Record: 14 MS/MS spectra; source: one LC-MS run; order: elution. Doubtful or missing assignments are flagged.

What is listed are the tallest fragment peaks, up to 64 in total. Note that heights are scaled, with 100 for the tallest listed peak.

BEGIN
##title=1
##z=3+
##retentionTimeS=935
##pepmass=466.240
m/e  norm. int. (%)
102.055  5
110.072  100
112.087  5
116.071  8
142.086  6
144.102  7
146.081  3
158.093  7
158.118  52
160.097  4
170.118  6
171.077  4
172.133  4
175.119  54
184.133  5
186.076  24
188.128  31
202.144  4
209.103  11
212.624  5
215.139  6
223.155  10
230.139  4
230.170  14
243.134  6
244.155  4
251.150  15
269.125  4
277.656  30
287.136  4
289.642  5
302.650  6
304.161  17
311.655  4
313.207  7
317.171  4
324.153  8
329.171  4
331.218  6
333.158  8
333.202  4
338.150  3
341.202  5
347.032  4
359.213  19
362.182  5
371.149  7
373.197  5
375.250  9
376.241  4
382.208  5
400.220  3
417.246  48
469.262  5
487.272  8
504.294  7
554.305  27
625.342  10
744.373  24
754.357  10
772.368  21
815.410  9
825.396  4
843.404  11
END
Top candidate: [TMT6plex]-EQD[Dehydrated]TSAHLER - fair; else [TMT6plex]-EQDTS[Dehydrated]AHLER - speculative
Same sequence; the site is what is uncertain.
Labelled peaks for the leading candidate:
- Imm-H, 110.072
- y1, 175.119
- y3, 417.246
- y4 2+, 277.656
- y4, 554.305
- a5, 744.373
- b5, 772.368
- b1, 359.213
- y2, 304.161
- internal HL, 251.150
- whole tag, 230.170
- internal AH, 209.103
- b6, 843.404
- y5, 625.342
- internal HL-CO, 223.155
- b5-H2O, 754.357
- a6, 815.410
- b2, 487.272
- y1-NH3, 158.093
- a1, 331.218
- internal LE, 243.134
- internal LE-CO, 215.139
- Imm-R-NH3, 112.087
- Imm-E, 102.055
- b2-H2O, 469.262
- y2-NH3, 287.136
- b6-H2O, 825.396
- y3-NH3, 400.220

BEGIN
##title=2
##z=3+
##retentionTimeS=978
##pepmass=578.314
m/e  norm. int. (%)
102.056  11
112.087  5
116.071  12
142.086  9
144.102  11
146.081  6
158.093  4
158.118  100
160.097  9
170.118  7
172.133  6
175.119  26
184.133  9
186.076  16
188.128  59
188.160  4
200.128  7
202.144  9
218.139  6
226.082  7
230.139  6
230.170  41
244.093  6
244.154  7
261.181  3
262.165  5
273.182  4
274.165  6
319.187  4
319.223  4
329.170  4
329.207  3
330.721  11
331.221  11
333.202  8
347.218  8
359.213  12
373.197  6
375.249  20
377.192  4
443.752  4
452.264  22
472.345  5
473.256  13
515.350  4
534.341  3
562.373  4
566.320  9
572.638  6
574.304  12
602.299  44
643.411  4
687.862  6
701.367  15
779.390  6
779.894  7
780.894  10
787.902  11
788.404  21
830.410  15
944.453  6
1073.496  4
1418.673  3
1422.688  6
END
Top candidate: [TMT6plex]-ENEVENEQK[TMT6plex]R - firm
Modifications: a TMT 6/10/11-plex tag on the N-terminus and a TMT 6/10/11-plex tag on K9 | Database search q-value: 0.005
Labelled peaks:
- b3, 602.299
- whole tag, 230.170
- y1, 175.119
- y5 2+, 452.264
- b4, 701.367
- b5, 830.410
- b2, 473.256
- a3, 574.304
- b1, 359.213
- a1, 331.221
- Imm-E, 102.056
- y3 2+, 330.721
- y7 2+, 566.320
- y9 2+, 687.862
- p-NH3 3+, 572.638
- b6, 944.453
- Imm-R-NH3, 112.087
- y2-NH3, 515.350
- y5-NH3 2+, 443.752
- b7, 1073.496
- y1-NH3, 158.093
- y3-NH3, 643.411

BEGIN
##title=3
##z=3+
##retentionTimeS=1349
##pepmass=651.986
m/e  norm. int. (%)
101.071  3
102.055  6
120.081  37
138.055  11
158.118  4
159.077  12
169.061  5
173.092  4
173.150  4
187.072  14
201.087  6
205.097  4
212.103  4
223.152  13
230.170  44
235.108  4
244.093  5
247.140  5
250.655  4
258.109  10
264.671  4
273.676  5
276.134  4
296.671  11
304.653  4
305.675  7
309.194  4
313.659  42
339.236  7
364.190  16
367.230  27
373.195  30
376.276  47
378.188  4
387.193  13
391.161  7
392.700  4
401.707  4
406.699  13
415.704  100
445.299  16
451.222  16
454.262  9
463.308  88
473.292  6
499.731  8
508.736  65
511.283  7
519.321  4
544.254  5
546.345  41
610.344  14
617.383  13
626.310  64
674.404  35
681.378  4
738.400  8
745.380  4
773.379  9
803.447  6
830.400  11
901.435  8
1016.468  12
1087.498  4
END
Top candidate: [TMT6plex]-HSGDFGADAQ[Deamidated]GAM[Oxidation]SK[TMT6plex] - good; else [TMT6plex]-HSGDFGADAQGAM[Oxidation]SK[TMT6plex] as its M+1 isotope - speculative
A deamidated peptide is hard to tell from a heavier isotope of the unmodified one.
Modifications: a TMT 6/10/11-plex tag on the N-terminus, deamidation on Q10, oxidation on M13 and a TMT 6/10/11-plex tag on K15 | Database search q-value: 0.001
Labelled peaks for the leading candidate:
- b6 2+, 415.704
- y2, 463.308
- b8 2+, 508.736
- b4, 626.310
- y1, 376.276
- whole tag, 230.170
- b4 2+, 313.659
- y3-CH4SO, 546.345
- Imm-F, 120.081
- y5-CH4SO, 674.404
- b1, 367.230
- y2-H2O, 445.299
- b7 2+, 451.222
- y3, 610.344
- internal AD, 187.072
- b5 2+, 387.193
- y4-CH4SO, 617.383
- y2-H2O 2+, 223.152
- b6-H2O 2+, 406.699
- internal AD-CO, 159.077
- b8, 1016.468
- b6, 830.400
- y3-H2O 2+, 296.671
- internal ADA, 258.109
- b2, 454.262
- b5, 773.379
- b8-H2O 2+, 499.731
- b7, 901.435
- y5, 738.400
- b3, 511.283
- internal DFGA, 391.161
- y3 2+, 305.675
- a1, 339.236
- internal AQ[Deamidated], 201.087
- y6-CH4SO, 803.447
- b3-H2O 2+, 247.140
- y3-CH4SO 2+, 273.676
- internal GAD, 244.093
- b9 2+, 544.254
- internal AQ[Deamidated]-CO, 173.092
- b5-H2O 2+, 378.188
- internal FG, 205.097
- a5, 745.380
- y4, 681.378
- b9, 1087.498
- internal FGA, 276.134
- b4-H2O 2+, 304.653

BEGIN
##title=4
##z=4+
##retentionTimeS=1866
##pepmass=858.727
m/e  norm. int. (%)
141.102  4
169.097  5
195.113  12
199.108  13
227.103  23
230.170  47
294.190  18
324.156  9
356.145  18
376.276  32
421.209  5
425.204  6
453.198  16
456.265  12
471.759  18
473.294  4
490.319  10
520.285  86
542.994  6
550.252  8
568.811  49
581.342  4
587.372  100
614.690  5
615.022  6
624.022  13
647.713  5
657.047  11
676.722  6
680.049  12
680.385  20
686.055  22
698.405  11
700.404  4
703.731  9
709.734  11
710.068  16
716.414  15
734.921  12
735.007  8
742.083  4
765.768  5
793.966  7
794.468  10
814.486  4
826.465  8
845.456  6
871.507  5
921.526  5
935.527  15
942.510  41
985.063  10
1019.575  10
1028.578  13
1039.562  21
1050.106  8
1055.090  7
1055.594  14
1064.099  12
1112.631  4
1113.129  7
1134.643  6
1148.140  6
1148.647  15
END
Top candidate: [TMT6plex]-PEPTK[TMT6plex]K[TMT6plex]EENEVSAPAPPPEEPNK[TMT6plex] as its M+1 isotope - firm
Modifications: a TMT 6/10/11-plex tag on the N-terminus, a TMT 6/10/11-plex tag on K5, a TMT 6/10/11-plex tag on K6 and a TMT 6/10/11-plex tag on K23 | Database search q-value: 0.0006
Labelled peaks:
- y3, 587.372
- y7 2+, 520.285
- y8 2+, 568.811
- whole tag, 230.170
- y6, 942.510
- y1, 376.276
- internal EP, 227.103
- b12 3+, 686.055
- y7, 1039.562
- y3 2+, 294.190
- y6 2+, 471.759
- internal PEE, 356.145
- b13 3+ isotope, 710.068
- internal PPEE, 453.198
- y4, 716.414
- b15 2+ isotope, 1148.647
- b10 2+, 935.527
- b13-NH3 2+, 1055.594
- b12 2+, 1028.578
- b10 3+, 624.022
- internal PT, 199.108
- internal PP, 195.113
- b13 2+, 1064.099
- b2, 456.265
- b11 3+, 657.047
- y4-H2O, 698.405
- b13 3+, 709.734
- b12-H2O 2+, 1019.575
- y2, 490.319
- b11 2+, 985.063
- internal PPE, 324.156
- internal PPPEE, 550.252
- b13-H2O 2+, 1055.090
- b14 2+ isotope, 1113.129
- b8 3+, 542.994
- y5, 845.456
- b15 2+, 1148.140
- internal AP, 169.097
- b15 3+, 765.768
- internal PPPE, 421.209
- b14 2+, 1112.631
- internal AP-CO, 141.102
- y2-NH3, 473.294
- b14 3+, 742.083

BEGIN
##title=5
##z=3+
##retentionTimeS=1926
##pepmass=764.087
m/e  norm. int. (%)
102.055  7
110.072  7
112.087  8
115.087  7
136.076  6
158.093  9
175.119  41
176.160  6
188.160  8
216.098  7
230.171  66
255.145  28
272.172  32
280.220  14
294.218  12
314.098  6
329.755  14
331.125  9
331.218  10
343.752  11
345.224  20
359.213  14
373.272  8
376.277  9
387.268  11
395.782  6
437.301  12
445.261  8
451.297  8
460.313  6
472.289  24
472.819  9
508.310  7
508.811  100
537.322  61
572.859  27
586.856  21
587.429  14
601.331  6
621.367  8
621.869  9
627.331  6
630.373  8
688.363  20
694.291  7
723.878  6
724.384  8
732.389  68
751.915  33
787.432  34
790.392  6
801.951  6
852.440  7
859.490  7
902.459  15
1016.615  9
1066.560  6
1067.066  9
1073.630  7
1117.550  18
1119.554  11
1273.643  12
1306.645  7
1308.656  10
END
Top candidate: [TMT6plex]-K[TMT6plex]VSQDGVSQDVSETVPR as its M+1 isotope - firm
Modifications: a TMT 6/10/11-plex tag on the N-terminus and a TMT 6/10/11-plex tag on K1 | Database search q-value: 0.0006
Labelled peaks:
- b5 2+, 508.811
- whole tag, 230.171
- b6 2+, 537.322
- y1, 175.119
- y7, 787.432
- b10 2+, 751.915
- y2, 272.172
- y2-NH3, 255.145
- y4, 472.289
- b7 2+, 586.856
- y6, 688.363
- y10, 1117.550
- y8, 902.459
- b1, 587.429
- y12, 1273.643
- b1 2+, 294.218
- b2 2+, 343.752
- b3 2+, 387.268
- b5, 1016.615
- b8-H2O 2+ isotope, 621.869
- internal SQD, 331.125
- y1-NH3, 158.093
- b8-H2O 2+, 621.367
- Imm-R-NH3, 112.087
- b8 2+, 630.373
- b4 2+, 451.297
- b6, 1073.630
- internal SQ, 216.098
- Imm-E, 102.055
- y5, 601.331

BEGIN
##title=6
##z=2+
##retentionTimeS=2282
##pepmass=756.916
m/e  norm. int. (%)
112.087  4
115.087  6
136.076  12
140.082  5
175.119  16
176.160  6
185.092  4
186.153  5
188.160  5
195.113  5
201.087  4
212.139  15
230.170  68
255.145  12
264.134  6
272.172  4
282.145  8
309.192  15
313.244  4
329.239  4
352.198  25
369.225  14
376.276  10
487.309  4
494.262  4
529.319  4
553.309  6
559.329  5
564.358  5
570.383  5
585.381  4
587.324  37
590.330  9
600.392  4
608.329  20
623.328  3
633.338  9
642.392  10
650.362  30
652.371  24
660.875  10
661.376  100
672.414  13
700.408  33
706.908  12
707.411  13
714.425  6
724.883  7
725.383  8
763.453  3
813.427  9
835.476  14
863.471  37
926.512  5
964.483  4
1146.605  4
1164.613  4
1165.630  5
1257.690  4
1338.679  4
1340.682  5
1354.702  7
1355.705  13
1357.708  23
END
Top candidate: [TMT6plex]-EK[Succinyl]LYPPSPPR - good
Modifications: a TMT 6/10/11-plex tag on the N-terminus and succinylation on K2 | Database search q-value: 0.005
Labelled peaks:
- whole tag, 230.170
- b2, 587.324
- b4, 863.471
- b3, 700.408
- y6, 650.362
- y3-NH3, 352.198
- y1, 175.119
- a4, 835.476
- y3, 369.225
- a3, 672.414
- Imm-Y, 136.076
- y2-NH3, 255.145
- y6-NH3, 633.338
- y7, 813.427
- internal PPS, 282.145
- internal PPS-H2O, 264.134
- y5, 553.309
- y8, 926.512
- a2, 559.329
- y2, 272.172
- Imm-R-NH3, 112.087

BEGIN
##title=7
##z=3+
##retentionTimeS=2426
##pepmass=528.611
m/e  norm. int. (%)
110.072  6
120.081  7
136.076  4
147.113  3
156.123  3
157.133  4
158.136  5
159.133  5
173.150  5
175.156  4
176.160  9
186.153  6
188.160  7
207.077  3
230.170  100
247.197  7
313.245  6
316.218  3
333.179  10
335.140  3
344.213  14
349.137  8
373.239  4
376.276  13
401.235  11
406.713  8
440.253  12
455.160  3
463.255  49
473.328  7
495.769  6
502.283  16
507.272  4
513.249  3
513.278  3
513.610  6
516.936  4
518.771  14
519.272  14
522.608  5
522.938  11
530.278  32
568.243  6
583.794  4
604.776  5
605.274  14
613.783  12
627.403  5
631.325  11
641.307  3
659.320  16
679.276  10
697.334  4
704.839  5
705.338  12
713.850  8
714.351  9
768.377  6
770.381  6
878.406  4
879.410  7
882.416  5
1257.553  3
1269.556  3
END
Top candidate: no confident match

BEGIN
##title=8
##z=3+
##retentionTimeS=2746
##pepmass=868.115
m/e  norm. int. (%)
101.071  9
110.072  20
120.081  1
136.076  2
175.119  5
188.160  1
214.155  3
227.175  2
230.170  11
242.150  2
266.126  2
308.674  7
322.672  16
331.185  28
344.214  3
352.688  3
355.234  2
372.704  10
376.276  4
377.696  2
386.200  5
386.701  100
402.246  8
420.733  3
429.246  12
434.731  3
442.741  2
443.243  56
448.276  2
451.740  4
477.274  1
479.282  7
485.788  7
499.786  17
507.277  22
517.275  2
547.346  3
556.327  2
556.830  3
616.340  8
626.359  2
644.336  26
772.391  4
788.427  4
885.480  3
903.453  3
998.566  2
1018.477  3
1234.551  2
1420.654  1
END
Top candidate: [TMT6plex]-GGYHQLIIASVTDDDATVDQVR - fair
Labelled peaks:
- b5 2+, 386.701
- b6 2+, 443.243
- b4, 644.336
- b3, 507.277
- Imm-H, 110.072
- b7 2+, 499.786
- b4 2+, 322.672
- whole tag, 230.170
- Imm-Q, 101.071
- y5, 616.340
- y3, 402.246
- y5 2+, 308.674
- a3, 479.282
- y1, 175.119
- y7-NH3 2+, 386.200
- y7, 788.427
- b5, 772.391
- b2, 344.214
- b6, 885.480
- b6-NH3 2+, 434.731
- y8, 903.453
- b8 2+ isotope, 556.830
- internal QL-CO, 214.155
- y9, 1018.477
- y11, 1234.551
- b8 2+, 556.327
- internal LI, 227.175
- b5-H2O 2+, 377.696
- b7, 998.566
- internal QL, 242.150
- Imm-Y, 136.076
- y4, 517.275
- b10-H2O 2+, 626.359
- internal HQ, 266.126
- internal QLI, 355.234
- y13, 1420.654

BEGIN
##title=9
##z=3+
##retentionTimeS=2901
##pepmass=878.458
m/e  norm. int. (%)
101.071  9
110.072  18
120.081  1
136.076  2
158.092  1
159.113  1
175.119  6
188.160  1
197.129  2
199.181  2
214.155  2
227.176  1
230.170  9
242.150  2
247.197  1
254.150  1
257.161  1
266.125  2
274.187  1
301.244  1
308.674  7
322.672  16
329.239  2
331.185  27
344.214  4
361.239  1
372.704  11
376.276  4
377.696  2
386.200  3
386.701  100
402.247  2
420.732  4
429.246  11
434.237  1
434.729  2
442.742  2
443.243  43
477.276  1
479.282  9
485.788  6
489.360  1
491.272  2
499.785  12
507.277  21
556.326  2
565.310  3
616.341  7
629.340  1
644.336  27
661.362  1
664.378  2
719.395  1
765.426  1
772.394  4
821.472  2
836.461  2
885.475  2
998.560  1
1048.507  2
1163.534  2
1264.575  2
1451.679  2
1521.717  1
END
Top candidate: none found

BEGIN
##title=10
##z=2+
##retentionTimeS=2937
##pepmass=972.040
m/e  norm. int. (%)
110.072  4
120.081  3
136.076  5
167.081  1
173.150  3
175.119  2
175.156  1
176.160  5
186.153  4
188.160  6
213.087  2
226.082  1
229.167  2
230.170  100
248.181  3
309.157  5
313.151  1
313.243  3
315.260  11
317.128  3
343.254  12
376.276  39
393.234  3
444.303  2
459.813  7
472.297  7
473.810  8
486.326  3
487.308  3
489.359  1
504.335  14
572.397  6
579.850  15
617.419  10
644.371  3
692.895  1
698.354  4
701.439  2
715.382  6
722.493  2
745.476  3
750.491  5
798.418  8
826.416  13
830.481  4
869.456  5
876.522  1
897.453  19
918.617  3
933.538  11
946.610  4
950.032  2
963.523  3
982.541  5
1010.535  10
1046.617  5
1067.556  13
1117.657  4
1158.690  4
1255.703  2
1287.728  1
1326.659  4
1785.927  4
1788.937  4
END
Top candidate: [TMT6plex]-IED[Dehydrated]EQALGMQLQK[TMT6plex] - fair; else [TMT6plex]-IEDE[Dehydrated]QALGMQLQK[TMT6plex] - speculative
Same sequence; the site is what is uncertain.
Labelled peaks for the leading candidate:
- whole tag, 230.170
- y1, 376.276
- b6, 897.453
- y2, 504.335
- b5, 826.416
- b8, 1067.556
- b1, 343.254
- y6, 933.538
- a1, 315.260
- y3, 617.419
- b7, 1010.535
- a5, 798.418
- b2, 472.297
- a6, 869.456
- a7, 982.541
- y7, 1046.617
- b10, 1326.659
- y8, 1117.657
- b4, 698.354
- p-NH3 2+, 963.523
- y4, 745.476
- y2-NH3, 487.308
- y2-H2O, 486.326
- internal GMQ, 317.128
- a2, 444.303
- y5, 876.522

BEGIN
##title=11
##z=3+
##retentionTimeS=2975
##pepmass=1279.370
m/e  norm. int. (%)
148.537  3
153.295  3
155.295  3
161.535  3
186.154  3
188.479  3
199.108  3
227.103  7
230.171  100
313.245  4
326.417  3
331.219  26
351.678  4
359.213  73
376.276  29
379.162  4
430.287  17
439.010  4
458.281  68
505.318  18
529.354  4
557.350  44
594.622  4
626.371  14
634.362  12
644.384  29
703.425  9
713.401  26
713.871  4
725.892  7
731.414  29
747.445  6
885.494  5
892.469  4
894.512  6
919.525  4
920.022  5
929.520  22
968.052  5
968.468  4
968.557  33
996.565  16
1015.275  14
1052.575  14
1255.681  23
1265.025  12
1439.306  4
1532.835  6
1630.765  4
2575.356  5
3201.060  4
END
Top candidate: [TMT6plex]-EVVSSPTPESTTLRQ[Deamidated]GPPQK[TMT6plex]PYTFLEEK[TMT6plex] as its M+2 isotope - tentative; else [TMT6plex]-EVVSSPTPESTTLRQGPPQK[TMT6plex]PYTFLEEK[TMT6plex] as its M+3 isotope - speculative
A deamidated peptide is hard to tell from a heavier isotope of the unmodified one.
Labelled peaks for the leading candidate:
- whole tag, 230.171
- b1, 359.213
- b2, 458.281
- b3, 557.350
- y12 2+ isotope, 968.557
- b5, 731.414
- y1, 376.276
- b4, 644.384
- b5-H2O, 713.401
- a1, 331.219
- y8, 1255.681
- b7, 929.520
- y2, 505.318
- a2, 430.287
- y13 2+, 996.565
- b4-H2O, 626.371
- y14-NH3 2+, 1052.575
- y3, 634.362
- internal PE, 227.103
- y4, 747.445
- y5, 894.512
- y11 2+ isotope, 920.022
- y12 2+, 968.052
- y11 2+, 919.525
- a3, 529.354
- internal PT, 199.108

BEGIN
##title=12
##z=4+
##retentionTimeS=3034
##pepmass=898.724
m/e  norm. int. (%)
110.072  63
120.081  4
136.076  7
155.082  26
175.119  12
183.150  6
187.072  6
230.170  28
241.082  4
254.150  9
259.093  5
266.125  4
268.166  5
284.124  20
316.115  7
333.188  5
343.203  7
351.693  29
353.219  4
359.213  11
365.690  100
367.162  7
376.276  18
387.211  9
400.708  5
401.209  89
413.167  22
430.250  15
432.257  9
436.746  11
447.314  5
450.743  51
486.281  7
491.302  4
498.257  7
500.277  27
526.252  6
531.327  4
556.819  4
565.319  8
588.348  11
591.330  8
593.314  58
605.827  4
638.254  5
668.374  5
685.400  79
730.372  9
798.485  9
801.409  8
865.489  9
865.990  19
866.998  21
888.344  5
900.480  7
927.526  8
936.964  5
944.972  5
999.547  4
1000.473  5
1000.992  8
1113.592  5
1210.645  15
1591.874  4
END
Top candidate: [TMT6plex]-EAYHAVVLSYGAEDHQPLGIPGEELPGVVSAR as its M+2 isotope - good
Modifications: a TMT 6/10/11-plex tag on the N-terminus | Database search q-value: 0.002
Labelled peaks:
- b4 2+, 365.690
- b5 2+, 401.209
- y7, 685.400
- Imm-H, 110.072
- b3, 593.314
- b6 2+, 450.743
- whole tag, 230.170
- b7 2+, 500.277
- internal PG, 155.082
- internal PGEE, 413.167
- internal PGE, 284.124
- y12, 1210.645
- b2, 430.250
- y1, 175.119
- b1, 359.213
- y6, 588.348
- y4, 432.257
- b4, 730.372
- internal PGV, 254.150
- y8, 798.485
- a3, 565.319
- y9, 927.526
- b5, 801.409
- b9-H2O 2+, 591.330
- b6, 900.480
- Imm-Y, 136.076
- internal AED, 316.115
- y7 2+, 343.203
- internal GE, 187.072
- internal PGEEL, 526.252
- internal PLG, 268.166
- y7-NH3, 668.374
- internal EE, 259.093
- y3, 333.188
- y11, 1113.592
- internal HQ, 266.125
- internal PGVV, 353.219
- b7, 999.547
- y12 2+, 605.827
- y5, 531.327
- internal EE-H2O, 241.082
- b8 2+, 556.819

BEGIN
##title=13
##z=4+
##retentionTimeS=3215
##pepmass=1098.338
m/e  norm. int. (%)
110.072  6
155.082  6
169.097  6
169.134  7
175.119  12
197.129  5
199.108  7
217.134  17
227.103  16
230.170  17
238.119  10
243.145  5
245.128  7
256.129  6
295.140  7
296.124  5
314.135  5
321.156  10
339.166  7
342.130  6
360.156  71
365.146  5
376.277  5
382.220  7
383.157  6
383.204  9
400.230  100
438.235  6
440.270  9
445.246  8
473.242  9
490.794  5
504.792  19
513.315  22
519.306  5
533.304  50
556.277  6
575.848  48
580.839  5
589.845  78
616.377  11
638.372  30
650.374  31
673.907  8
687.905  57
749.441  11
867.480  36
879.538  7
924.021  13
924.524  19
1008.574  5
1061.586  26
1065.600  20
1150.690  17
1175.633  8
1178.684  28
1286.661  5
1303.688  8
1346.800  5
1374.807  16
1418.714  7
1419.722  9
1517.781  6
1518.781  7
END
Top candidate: [TMT6plex]-YK[TMT6plex]EEGIPVPFDLPESSPGTTVAVVDQNPSQVHLPAGR as its M+1 isotope - firm
Modifications: a TMT 6/10/11-plex tag on the N-terminus and a TMT 6/10/11-plex tag on K2 | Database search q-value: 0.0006
Labelled peaks:
- y4, 400.230
- b6 2+, 589.845
- internal PFD, 360.156
- b8 2+, 687.905
- b5 2+, 533.304
- b11 2+, 867.480
- y6, 650.374
- b7 2+, 638.372
- b6, 1178.684
- y10, 1061.586
- y5, 513.315
- b5, 1065.600
- b4 2+, 504.792
- b12 2+ isotope, 924.524
- internal PF-CO, 217.134
- whole tag, 230.170
- a6, 1150.690
- internal PE, 227.103
- b8, 1374.807
- b12 2+, 924.021
- y1, 175.119
- y7, 749.441
- internal PGT-H2O, 238.119
- b3 2+, 440.270
- y13 isotope, 1419.722
- y4-NH3, 383.204
- internal PFDL, 473.242
- y12, 1303.688
- y11, 1175.633
- internal PE-CO, 199.108
- y13, 1418.714
- b3, 879.538
- internal PV-CO, 169.134
- internal PF, 245.128
- y14 isotope, 1518.781
- y4-H2O, 382.220
- Imm-H, 110.072
- internal PVPFD, 556.277
- y14, 1517.781
- internal PA, 169.097
- internal PGT, 256.129
- internal PG, 155.082
- internal PES-H2O, 296.124
- y12-NH3, 1286.661
- b4, 1008.574
- internal PES, 314.135
- b6-H2O 2+, 580.839
- internal PV, 197.129

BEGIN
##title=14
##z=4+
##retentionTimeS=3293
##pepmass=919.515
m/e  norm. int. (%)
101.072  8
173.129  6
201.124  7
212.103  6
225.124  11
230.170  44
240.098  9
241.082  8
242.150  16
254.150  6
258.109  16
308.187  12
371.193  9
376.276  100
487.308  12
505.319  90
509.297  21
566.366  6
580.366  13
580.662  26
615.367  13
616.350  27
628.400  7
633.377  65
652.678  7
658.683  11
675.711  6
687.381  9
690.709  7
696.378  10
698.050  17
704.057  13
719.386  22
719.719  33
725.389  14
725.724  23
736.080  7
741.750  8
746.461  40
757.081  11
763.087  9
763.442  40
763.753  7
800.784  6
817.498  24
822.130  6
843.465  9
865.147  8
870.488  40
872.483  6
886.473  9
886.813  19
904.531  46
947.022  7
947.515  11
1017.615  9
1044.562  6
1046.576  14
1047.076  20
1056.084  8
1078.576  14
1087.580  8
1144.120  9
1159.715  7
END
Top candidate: [TMT6plex]-RLESSK[TMT6plex]PPGDVDM[Oxidation]SLSLLQEISALQEK[TMT6plex] as its M+1 isotope - firm
Modifications: a TMT 6/10/11-plex tag on the N-terminus, a TMT 6/10/11-plex tag on K6, oxidation on M13 and a TMT 6/10/11-plex tag on K27 | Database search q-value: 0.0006
Labelled peaks:
- y1, 376.276
- y2, 505.319
- y3, 633.377
- y6, 904.531
- whole tag, 230.170
- b12 2+, 870.488
- y4, 746.461
- b10 2+, 763.442
- y3-NH3, 616.350
- b12 3+, 580.662
- y5, 817.498
- b16 3+ isotope, 725.724
- b10 3+, 509.297
- b20 3+ isotope, 886.813
- internal QE, 258.109
- internal LQ, 242.150
- b16-H2O 2+, 1078.576
- b16 3+, 725.389
- b6 2+, 580.366
- y3-H2O, 615.367
- y3-H2O 2+, 308.187
- y2-H2O, 487.308
- b14 3+, 658.683
- b15 3+, 696.378
- internal QE-H2O, 240.098
- internal LQE, 371.193
- b17 3+, 763.087
- b20 3+, 886.473
- b19 3+, 843.465
- y7, 1017.615
- b17 2+, 1144.120
- Imm-Q, 101.072
- b16 2+, 1087.580
- b6, 1159.715
- internal SL, 201.124
- b3, 628.400
- b18 3+, 800.784
- internal SL-CO, 173.129

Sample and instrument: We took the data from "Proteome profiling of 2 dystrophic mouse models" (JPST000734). The analysed material came from Mus musculus. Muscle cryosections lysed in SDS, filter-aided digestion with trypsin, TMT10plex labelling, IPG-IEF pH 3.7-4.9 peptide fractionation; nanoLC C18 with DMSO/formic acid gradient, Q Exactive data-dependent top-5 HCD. Sample details: strain: C57BL/6 background; material: tibialis anterior muscle; health: mixed: healthy and Duchenne muscular dystrophy models; time: 80 weeks of age; multiplexed genotypes: wild type, mdx, mdx52 (3 mice each); fraction: IEF fraction 49. Proteins were proteolysed with trypsin. Spectra from Q Exactive, fragmentation method HCD.